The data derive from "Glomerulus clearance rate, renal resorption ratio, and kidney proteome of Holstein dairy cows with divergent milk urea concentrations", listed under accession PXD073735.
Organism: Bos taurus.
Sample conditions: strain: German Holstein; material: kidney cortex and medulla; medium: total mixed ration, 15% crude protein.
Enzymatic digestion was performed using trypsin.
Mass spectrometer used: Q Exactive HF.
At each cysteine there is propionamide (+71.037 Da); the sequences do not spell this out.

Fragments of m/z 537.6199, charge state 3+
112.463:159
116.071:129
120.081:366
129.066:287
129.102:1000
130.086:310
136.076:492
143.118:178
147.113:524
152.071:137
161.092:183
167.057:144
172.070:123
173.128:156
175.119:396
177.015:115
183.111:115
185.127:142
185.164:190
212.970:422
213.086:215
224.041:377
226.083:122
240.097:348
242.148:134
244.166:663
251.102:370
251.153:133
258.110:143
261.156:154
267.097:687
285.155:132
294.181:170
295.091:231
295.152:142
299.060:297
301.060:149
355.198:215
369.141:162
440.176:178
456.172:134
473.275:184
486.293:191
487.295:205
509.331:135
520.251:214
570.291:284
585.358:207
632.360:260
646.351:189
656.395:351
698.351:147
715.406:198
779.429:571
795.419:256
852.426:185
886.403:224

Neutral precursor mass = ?
In daltons, 1609.838, from (m/z − 1.00728) × 3.

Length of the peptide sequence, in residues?
Residues: 14.

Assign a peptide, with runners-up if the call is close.
QQEALQEQAVLEPK, probability 0.99

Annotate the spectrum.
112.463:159 ?
116.071:129 ?
120.081:366 ?
129.066:287 ?
129.102:1000 y1-H2O
130.086:310 y1-NH3
136.076:492 ?
143.118:178 ?
147.113:524 y1
152.071:137 ?
161.092:183 ?
167.057:144 ?
172.070:123 ?
173.128:156 ?
175.119:396 ?
177.015:115 ?
183.111:115 ?
185.127:142 ?
185.164:190 ?
212.970:422 ?
213.086:215 ?
224.041:377 ?
226.083:122 ?
240.097:348 b2-NH3
242.148:134 ?
244.166:663 y2
251.102:370 ?
251.153:133 ?
258.110:143 ?
261.156:154 ?
267.097:687 ?
285.155:132 ?
294.181:170 ?
295.091:231 ?
295.152:142 ?
299.060:297 ?
301.060:149 ?
355.198:215 y3-H2O
369.141:162 b3-NH3
440.176:178 b4-NH3
456.172:134 ?
473.275:184 ?
486.293:191 y4
487.295:205 ?
509.331:135 ?
520.251:214 ?
570.291:284 b5
585.358:207 y5
632.360:260 ?
646.351:189 ?
656.395:351 y6
698.351:147 b6
715.406:198 ?
779.429:571 ?
795.419:256 ?
852.426:185 ?
886.403:224 ?

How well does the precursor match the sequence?
Error in ppm: +4.2 (calculated m/z 537.6177).

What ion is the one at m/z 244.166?
That's y2 at m/z 244.166, in other words the last 2 residues (PK), charge 1+.

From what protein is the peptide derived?
CDK5 regulatory subunit associated protein 3 (CDK5RAP3, Q0VCV3), residues 457 to 470.